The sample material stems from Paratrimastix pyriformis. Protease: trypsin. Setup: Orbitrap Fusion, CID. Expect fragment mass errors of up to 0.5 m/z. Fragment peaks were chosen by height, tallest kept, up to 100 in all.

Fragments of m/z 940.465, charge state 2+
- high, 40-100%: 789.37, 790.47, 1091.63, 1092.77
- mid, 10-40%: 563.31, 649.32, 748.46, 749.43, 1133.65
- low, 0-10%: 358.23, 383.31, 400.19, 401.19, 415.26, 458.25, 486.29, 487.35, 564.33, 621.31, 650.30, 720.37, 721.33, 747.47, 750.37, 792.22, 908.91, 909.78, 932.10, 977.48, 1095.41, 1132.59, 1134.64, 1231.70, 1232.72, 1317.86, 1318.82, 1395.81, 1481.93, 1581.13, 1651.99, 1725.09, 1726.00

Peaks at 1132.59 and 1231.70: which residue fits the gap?
With a residue mass of 99.07, valine (V) matches the gap of 99.11.

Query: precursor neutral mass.
1878.915 Da, the result of (m/z minus 1.00728) times 2.

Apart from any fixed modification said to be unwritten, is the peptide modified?
Yep: a TMT 6/10/11-plex tag on the N-terminus.

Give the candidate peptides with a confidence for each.
(+229.16)-AGGAYVPMDPEYPAGR, probability 0.99

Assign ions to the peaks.
b2 358.23
y4 400.19
b3 415.26
b4 486.29
b4 13C 487.35
y5 563.31
y5 13C 564.33
a5 621.31
b5 649.32
b5 13C 650.30
a6 720.37
b6 748.46
b6 13C 749.43
y7 789.37
b9 1091.63
y10 1132.59
y11 1231.70
b11 1317.86